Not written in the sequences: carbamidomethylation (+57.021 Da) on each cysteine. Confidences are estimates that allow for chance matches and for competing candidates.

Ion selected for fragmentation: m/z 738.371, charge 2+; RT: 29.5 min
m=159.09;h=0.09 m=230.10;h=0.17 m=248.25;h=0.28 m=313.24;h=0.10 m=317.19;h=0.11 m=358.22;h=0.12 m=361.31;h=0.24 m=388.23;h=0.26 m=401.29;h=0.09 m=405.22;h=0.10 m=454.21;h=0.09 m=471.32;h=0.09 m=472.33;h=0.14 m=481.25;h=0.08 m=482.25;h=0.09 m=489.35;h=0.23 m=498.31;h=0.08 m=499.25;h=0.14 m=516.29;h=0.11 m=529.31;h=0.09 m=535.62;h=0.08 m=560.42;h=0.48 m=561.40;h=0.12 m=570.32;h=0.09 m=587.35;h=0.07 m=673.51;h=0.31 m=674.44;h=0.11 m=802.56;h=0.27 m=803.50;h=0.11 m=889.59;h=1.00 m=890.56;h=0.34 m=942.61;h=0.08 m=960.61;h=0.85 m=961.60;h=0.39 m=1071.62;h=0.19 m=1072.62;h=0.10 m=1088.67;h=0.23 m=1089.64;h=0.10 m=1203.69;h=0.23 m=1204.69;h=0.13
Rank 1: ASNDQASEIAQITK (0.99)
PTMs: none
Elemental formula: C60H102N18O25
Matched intensity: 86%
Bond coverage: 11 of 13
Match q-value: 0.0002
Explained peaks:
889.59 → y8
960.61 → y9
560.42 → y5
961.60 → y9 M+1
890.56 → y8 M+1
673.51 → y6
248.25 → y2
802.56 → y7
388.23 → b4
361.31 → y3
1088.67 → y10
1203.69 → y11
489.35 → y4
1071.62 → y10-NH3
472.33 → y4-NH3
499.25 → b5-NH3
1204.69 → y11 M+1
561.40 → y5 M+1
803.50 → y7 M+1
516.29 → b5
1089.64 → y10 M+1
1072.62 → y10-NH3 M+1
570.32 → b6-NH3
159.09 → b2
471.32 → y4-H2O
942.61 → y9-H2O
481.25 → y9^2
498.31 → b5-H2O
587.35 → b6

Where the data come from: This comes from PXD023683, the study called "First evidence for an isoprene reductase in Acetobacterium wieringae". Sample details: organism: enrichment culture (Acetobacterium wieringae and Comamonas sp.); material: cells; medium: H2/bicarbonate minimal medium; treatment: isoprene; time: 10 days. Proteins were cut into peptides with trypsin. Mass spectrometer: Orbitrap Fusion Lumos. Fragmentation method: HCD. Fragment m/z values are accurate only to about 0.5.